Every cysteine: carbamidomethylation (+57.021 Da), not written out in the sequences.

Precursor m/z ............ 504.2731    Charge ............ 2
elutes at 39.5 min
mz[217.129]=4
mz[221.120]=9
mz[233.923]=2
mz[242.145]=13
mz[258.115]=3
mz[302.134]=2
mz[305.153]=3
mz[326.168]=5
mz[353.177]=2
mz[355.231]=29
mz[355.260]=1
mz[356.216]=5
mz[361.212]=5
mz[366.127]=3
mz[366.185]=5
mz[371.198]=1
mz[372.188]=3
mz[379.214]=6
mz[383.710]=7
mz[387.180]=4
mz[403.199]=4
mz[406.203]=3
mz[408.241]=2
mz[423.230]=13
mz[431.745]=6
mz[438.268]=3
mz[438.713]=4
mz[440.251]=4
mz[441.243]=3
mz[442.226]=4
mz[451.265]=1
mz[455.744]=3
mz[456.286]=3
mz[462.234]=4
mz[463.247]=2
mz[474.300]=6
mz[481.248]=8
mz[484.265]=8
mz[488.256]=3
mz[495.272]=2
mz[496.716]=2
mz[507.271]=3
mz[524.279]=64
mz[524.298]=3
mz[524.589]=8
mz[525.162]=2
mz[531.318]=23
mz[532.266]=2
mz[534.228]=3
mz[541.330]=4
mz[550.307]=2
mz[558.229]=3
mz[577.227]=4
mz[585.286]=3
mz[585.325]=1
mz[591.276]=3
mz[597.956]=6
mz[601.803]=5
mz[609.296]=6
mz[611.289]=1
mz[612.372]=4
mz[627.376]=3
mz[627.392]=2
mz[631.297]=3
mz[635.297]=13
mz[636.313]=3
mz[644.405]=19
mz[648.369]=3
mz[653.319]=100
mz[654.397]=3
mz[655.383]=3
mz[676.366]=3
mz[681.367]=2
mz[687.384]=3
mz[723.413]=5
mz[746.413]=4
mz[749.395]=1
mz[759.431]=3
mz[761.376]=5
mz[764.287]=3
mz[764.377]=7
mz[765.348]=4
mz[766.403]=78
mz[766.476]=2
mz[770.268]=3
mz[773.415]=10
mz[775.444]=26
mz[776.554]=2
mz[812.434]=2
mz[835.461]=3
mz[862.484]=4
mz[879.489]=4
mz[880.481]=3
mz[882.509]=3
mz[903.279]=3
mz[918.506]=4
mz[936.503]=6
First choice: AGLLETTFR
Reliability: confident
Runners-up: none in contention
Modifications: none | Molecular formula: C45H74N12O14 | Theoretical neutral mass: 1006.5447 Da | Precursor mass error: -13.0 ppm | Intensity explained: 50% | Bond coverage: 6 of 8 | Observed mass: 1006.532 Da | Order taken from the database: T7-R9
Peaks accounted for: 423.230 (y3 +TFR) | 524.279 (y4 +T) | 653.319 (y5 +E) | 766.403 (y6 +L) | 383.710 (y6++) | 879.489 (y7 +L) | 440.251 (y7++) | 936.503 (y8 +G) | 242.145 (b3 +AGL) | 355.231 (b4 +L) | 484.265 (b5 +E) | 585.325 (b6 +T) | 305.153 (y2-NH3) | 406.203 (y3-NH3) | 431.745 (y7-NH3++) | 918.506 (y8-H2O) | 495.272 (prec-H2O++) | 356.216 (int(LLE))

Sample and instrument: The peptides come from proteins digested with trypsin.